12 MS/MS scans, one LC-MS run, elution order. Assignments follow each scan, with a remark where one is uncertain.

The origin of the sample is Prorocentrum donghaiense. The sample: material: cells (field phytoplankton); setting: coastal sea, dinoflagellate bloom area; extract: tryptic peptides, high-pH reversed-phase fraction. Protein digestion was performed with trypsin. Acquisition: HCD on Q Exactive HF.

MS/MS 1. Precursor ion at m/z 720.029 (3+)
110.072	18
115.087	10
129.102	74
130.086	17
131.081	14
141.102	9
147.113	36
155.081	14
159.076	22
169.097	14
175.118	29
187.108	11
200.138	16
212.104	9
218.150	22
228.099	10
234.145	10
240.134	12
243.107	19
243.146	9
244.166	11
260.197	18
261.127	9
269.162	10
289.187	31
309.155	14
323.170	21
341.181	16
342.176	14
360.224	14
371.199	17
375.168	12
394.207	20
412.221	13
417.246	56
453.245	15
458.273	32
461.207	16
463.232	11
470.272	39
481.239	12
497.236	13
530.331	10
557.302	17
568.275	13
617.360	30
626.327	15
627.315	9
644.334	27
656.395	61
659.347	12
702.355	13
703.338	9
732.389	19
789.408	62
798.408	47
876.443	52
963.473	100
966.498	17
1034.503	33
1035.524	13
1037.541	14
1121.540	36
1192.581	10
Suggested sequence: KNQVSSPGPAASASSGDSIGAAAK (moderate)
Assigned peaks:
  147.11 y1
  218.15 y2
  289.19 y3
  360.22 y4
  417.25 y5
  530.33 y6
  617.36 y7
  732.39 y8
  789.41 y9
  876.44 y10
  963.47 y11
  1034.50 y12
  1121.54 y13
  1192.58 y14
  243.15 b2
  371.20 b3
  470.27 b4
  557.30 b5
  644.33 b6
  798.41 b8
  966.50 b10
  1037.54 b11
  129.10 y1-18
  130.09 y1-17
  200.14 y2-18
  453.25 b4-17
  626.33 b6-18
  627.32 b6-17
  131.08 int. AS-28
  141.10 int. PA-28
  155.08 int. PG
  159.08 int. AS
  169.10 int. PA
  187.11 int. VS
  240.13 int. PAA
  243.11 int. NQ
  323.17 int. PGPA
  342.18 int. NQV
  394.21 int. PGPAA
  481.24 int. PGPAAS

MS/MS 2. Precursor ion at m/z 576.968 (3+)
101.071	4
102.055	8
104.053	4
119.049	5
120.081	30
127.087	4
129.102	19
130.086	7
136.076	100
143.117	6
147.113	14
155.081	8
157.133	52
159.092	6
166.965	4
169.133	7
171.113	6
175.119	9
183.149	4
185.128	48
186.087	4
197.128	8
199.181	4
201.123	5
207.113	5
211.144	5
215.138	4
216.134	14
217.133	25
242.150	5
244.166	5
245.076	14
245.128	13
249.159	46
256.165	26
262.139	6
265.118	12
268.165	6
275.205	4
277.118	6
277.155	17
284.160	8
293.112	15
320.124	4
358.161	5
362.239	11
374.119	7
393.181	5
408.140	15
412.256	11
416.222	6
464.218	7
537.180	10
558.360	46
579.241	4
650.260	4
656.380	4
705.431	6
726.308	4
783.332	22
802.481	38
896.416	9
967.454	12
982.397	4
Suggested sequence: YLYEDELPFPVSKK selected as M+1 (weak); or YLYEDEIPFPVSKK selected as M+1 (weak)
The I/L forms fit the peaks equally well.
Assigned peaks (top candidate):
  147.11 y1
  275.21 y2
  362.24 y3
  558.36 y5
  705.43 y6
  802.48 y7
  277.16 b2
  129.10 y1-18
  130.09 y1-17
  249.16 a2
  284.16 int. PVS
  358.16 int. DEL
  374.12 int. EDE
  408.14 int. YED
  412.26 int. PVSK
  537.18 int. YEDE
  656.38 int. PFPVSK
  102.06 imm(E)
  120.08 imm(F)
  136.08 imm(Y)

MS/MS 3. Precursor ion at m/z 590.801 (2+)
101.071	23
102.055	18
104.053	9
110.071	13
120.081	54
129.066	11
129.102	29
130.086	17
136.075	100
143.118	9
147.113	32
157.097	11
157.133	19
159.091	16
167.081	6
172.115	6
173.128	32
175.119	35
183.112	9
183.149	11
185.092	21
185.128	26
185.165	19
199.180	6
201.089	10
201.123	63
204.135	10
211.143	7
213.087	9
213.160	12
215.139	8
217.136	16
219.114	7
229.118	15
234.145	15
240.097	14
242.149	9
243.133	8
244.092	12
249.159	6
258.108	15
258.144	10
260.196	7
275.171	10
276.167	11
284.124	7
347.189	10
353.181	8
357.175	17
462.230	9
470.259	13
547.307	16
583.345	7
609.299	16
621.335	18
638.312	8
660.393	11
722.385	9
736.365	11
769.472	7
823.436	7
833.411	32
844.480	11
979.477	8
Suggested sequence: SLEQLFGETR selected as M+1 (strong)
Assigned peaks:
  175.12 y1
  276.17 y2
  462.23 y4
  609.30 y5
  722.39 y6
  979.48 y8
  201.12 b2
  353.18 y6-17^2
  833.41 y7-17
  183.11 b2-18
  173.13 a2
  101.07 imm(Q)
  102.06 imm(E)
  120.08 imm(F)

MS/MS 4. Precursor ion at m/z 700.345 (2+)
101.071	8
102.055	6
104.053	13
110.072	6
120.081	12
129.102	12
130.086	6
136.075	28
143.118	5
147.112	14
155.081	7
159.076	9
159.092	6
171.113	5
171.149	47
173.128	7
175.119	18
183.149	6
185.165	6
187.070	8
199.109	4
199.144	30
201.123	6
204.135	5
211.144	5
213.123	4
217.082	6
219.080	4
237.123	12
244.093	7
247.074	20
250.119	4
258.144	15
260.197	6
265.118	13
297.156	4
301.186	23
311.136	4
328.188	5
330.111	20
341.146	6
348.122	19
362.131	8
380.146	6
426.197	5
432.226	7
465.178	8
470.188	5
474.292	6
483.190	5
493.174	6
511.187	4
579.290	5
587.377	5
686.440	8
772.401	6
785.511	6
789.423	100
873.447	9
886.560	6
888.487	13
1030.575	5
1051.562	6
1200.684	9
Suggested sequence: MDTYVPLFQER selected as M+1 (very strong)
Assigned peaks:
  175.12 y1
  432.23 y3
  579.29 y4
  789.42 y6
  888.49 y7
  1051.56 y8
  247.07 b2
  348.12 b3
  511.19 b4
  772.40 y6-17
  330.11 b3-18
  493.17 b4-18
  219.08 a2
  483.19 a4
  183.15 int. PL-28
  211.14 int. PL
  217.08 int. DT
  237.12 int. TY-28
  265.12 int. TY
  362.13 int. DTY-18
  380.15 int. DTY
  101.07 imm(Q)
  102.06 imm(E)
  104.05 imm(M)
  120.08 imm(F)
  136.08 imm(Y)

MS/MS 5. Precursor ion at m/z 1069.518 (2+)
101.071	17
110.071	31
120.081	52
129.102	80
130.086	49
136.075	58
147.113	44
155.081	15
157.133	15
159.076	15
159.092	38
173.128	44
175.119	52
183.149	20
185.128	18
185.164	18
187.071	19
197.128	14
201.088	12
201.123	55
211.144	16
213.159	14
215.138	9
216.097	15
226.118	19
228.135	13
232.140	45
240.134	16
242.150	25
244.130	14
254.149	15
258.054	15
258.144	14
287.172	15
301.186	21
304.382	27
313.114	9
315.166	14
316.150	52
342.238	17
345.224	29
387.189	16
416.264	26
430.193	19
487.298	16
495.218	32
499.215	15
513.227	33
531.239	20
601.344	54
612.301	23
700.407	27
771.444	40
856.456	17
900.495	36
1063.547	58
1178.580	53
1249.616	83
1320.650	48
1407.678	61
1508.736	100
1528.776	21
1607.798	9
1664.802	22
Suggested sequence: SIDASGVTSAADYEAVNAALGR (very strong)
Assigned peaks:
  175.12 y1
  232.14 y2
  345.22 y3
  416.26 y4
  487.30 y5
  601.34 y6
  700.41 y7
  771.44 y8
  900.50 y9
  1063.55 y10
  1178.58 y11
  1249.62 y12
  1320.65 y13
  1407.68 y14
  1508.74 y15
  1607.80 y16
  1664.80 y17
  201.12 b2
  316.15 b3
  387.19 b4
  531.24 b6
  513.23 b6-18
  612.30 b7-18
  173.13 a2
  157.13 int. AL-28
  159.08 int. AS
  185.13 int. AL
  187.07 int. DA
  201.09 int. EA
  216.10 int. ASG
  226.12 int. SGV-18
  240.13 int. GVT-18
  242.15 int. ALG
  244.13 int. SGV
  258.14 int. GVT
  315.17 int. ASGV
  136.08 imm(Y)

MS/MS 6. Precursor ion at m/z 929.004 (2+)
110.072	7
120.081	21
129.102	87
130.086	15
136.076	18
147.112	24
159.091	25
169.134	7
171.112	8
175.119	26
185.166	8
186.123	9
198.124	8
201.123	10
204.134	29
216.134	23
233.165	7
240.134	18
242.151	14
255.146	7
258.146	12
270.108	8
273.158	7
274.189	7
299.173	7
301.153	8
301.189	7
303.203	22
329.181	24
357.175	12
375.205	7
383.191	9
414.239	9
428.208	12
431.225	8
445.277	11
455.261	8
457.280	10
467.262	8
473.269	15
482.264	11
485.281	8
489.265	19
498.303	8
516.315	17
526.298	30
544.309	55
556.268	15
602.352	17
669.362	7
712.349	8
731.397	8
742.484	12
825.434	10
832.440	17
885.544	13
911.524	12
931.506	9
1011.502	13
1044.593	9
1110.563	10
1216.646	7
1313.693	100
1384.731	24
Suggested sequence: no confident match

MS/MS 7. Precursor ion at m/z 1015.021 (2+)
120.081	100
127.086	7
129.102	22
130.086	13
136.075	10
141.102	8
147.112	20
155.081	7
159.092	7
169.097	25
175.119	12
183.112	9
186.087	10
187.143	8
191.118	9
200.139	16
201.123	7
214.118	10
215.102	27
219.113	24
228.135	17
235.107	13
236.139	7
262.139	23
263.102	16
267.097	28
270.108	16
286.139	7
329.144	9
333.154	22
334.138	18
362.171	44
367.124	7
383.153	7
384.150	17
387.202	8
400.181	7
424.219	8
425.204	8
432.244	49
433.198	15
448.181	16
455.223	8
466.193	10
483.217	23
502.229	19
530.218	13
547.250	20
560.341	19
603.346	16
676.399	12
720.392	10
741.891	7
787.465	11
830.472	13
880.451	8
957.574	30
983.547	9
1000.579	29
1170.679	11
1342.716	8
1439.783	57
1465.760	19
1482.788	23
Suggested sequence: not identified

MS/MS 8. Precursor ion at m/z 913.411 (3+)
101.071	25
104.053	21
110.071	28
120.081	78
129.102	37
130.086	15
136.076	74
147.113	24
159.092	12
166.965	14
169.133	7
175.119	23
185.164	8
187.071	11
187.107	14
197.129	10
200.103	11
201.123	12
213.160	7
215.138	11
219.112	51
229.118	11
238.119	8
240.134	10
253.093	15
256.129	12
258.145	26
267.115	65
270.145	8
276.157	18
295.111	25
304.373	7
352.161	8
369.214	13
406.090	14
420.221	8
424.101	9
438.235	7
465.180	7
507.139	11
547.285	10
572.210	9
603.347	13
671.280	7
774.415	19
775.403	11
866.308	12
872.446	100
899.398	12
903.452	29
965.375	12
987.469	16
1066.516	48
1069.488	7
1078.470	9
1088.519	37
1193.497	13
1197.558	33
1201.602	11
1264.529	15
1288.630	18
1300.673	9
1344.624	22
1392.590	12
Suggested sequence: YMSTMHDVLDAQFMYENLRDEK selected as M+2 (moderate); or YMATM[Oxidation]HDVLDAQFMYENLRDEK selected as M+2 (very weak)
The evidence is split between these peptides.
Assigned peaks (top candidate):
  147.11 y1
  276.16 y2
  547.29 y4
  774.42 y6
  903.45 y7
  1066.52 y8
  1197.56 y9
  1344.62 y10
  295.11 b2
  866.31 b7
  1078.47 b9
  1193.50 b10
  1264.53 b11
  1392.59 b12
  129.10 y1-18
  130.09 y1-17
  258.15 y2-18
  465.18 b4-18
  267.12 a2
  185.16 int. VL-28
  187.07 int. DA
  200.10 int. AQ
  201.12 int. LD-28
  213.16 int. VL
  229.12 int. LD
  253.09 int. HD
  352.16 int. HDV
  101.07 imm(Q)
  104.05 imm(M)
  110.07 imm(H)
  120.08 imm(F)
  136.08 imm(Y)

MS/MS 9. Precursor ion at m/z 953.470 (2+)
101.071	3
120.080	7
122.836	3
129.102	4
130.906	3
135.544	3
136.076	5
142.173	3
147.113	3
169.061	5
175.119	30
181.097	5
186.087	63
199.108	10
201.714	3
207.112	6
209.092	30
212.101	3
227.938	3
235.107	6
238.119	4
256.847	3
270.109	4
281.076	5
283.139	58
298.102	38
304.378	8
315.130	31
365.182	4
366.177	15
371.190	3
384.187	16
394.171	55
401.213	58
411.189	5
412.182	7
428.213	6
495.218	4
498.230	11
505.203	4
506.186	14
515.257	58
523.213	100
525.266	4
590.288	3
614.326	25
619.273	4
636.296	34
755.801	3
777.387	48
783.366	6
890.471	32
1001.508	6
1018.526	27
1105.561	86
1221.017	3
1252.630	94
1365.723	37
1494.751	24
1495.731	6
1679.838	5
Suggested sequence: Q[Deamidated]PGQELFSQLYVNPER (strong)
Assigned peaks:
  175.12 y1
  401.21 y3
  515.26 y4
  614.33 y5
  777.39 y6
  890.47 y7
  1018.53 y8
  1105.56 y9
  1252.63 y10
  1365.72 y11
  1494.75 y12
  1679.84 y14
  412.18 b4
  384.19 y3-17
  498.23 y4-17
  1001.51 y8-17
  209.09 b2-18
  394.17 b4-18
  523.21 b5-18
  636.30 b6-18
  783.37 b7-18
  199.11 a2
  186.09 int. GQ
  207.11 int. FS-28
  212.10 int. NP
  235.11 int. FS
  283.14 int. PGQ
  315.13 int. GQE
  371.19 int. QEL
  428.21 int. GQEL
  525.27 int. PGQEL
  101.07 imm(Q)
  120.08 imm(F)
  136.08 imm(Y)

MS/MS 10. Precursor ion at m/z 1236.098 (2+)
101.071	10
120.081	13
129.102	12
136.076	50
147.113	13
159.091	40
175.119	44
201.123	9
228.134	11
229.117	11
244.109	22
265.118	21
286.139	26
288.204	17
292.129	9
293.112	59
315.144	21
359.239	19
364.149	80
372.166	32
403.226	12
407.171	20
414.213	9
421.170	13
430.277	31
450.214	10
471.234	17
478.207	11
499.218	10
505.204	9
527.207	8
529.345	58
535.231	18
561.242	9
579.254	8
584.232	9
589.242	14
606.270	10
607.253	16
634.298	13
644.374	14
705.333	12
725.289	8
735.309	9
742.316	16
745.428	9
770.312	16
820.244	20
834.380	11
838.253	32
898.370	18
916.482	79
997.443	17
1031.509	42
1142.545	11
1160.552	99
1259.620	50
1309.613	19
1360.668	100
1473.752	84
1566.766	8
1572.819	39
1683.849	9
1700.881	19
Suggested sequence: YEAYGWQVLTVEDGNTDVAALR selected as M+1 (very strong)
Assigned peaks:
  175.12 y1
  288.20 y2
  359.24 y3
  430.28 y4
  529.35 y5
  644.37 y6
  916.48 y9
  1031.51 y10
  1160.55 y11
  1259.62 y12
  1360.67 y13
  1473.75 y14
  1572.82 y15
  1700.88 y16
  293.11 b2
  364.15 b3
  584.23 b5
  770.31 b6
  898.37 b7
  997.44 b8
  1142.55 y11-18
  1683.85 y16-17
  265.12 a2
  742.32 a6
  201.12 int. TV
  228.13 int. QV
  229.12 int. VE
  244.11 int. GW
  286.14 int. DVA
  292.13 int. AYG
  315.14 int. WQ
  372.17 int. GWQ
  407.17 int. YGW
  414.21 int. WQV
  421.17 int. EAYG
  471.23 int. GWQV
  478.21 int. AYGW
  535.23 int. YGWQ
  101.07 imm(Q)
  136.08 imm(Y)
  159.09 imm(W)

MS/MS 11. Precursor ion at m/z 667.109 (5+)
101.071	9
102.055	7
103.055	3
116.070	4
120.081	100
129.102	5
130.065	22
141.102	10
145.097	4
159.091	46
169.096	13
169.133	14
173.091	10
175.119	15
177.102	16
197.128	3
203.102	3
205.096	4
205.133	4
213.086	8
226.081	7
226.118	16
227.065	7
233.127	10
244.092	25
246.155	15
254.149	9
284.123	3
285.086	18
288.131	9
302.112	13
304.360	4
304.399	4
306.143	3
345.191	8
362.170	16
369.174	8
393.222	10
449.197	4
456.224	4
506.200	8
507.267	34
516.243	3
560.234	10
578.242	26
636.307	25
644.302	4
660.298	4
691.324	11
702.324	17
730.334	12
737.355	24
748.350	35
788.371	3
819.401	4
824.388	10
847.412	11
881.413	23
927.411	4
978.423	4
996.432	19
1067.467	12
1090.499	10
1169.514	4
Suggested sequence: AFE[Methyl]SELGVQDPVGFWDPAGFTADGSTENFAR (weak)
Assigned peaks:
  175.12 y1
  246.16 y2
  393.22 y3
  507.27 y4
  636.31 y5
  737.36 y6
  824.39 y7
  881.41 y8
  996.43 y9
  1067.47 y10
  362.17 b3
  449.20 b4
  578.24 b5
  691.32 b6
  748.35 b7
  847.41 b8
  1090.50 b10
  978.42 y9-18
  560.23 b5-18
  730.33 b7-18
  141.10 int. PA-28
  145.10 int. TA-28
  169.10 int. PA
  169.13 int. PV-28
  173.09 int. TA
  177.10 int. GF-28
  197.13 int. PV
  205.10 int. GF
  213.09 int. DP
  226.12 int. PAG
  244.09 int. QD
  254.15 int. PVG
  284.12 int. DPA
  288.13 int. GFT-18
  302.11 int. WD
  306.14 int. GFT
  369.17 int. DPVG
  506.20 int. GFWD
  702.32 int. PVGFWD
  101.07 imm(Q)
  102.06 imm(E)
  120.08 imm(F)
  159.09 imm(W)

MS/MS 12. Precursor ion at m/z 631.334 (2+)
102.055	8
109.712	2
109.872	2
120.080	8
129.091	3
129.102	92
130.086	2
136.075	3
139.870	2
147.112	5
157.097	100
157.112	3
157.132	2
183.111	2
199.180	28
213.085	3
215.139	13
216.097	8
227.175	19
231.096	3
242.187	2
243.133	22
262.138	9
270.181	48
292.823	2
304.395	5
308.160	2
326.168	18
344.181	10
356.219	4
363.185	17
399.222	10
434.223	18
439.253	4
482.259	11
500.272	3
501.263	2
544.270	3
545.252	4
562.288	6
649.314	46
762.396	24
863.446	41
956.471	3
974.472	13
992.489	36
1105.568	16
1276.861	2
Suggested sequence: [Carbamyl]-LLETLSQATDK (strong)
Assigned peaks:
  147.11 y1
  262.14 y2
  363.19 y3
  434.22 y4
  562.29 y5
  649.31 y6
  762.40 y7
  863.45 y8
  992.49 y9
  1105.57 y10
  157.10 b1
  270.18 b2
  399.22 b3
  500.27 b4
  130.09 y1-17
  544.27 y5-18
  545.25 y5-17
  974.47 y9-18
  482.26 b4-18
  129.10 a1
  242.19 a2
  213.09 int. ET-18
  215.14 int. TL
  216.10 int. SQ
  231.10 int. ET
  243.13 int. LE
  326.17 int. LET-18
  344.18 int. LET
  102.06 imm(E)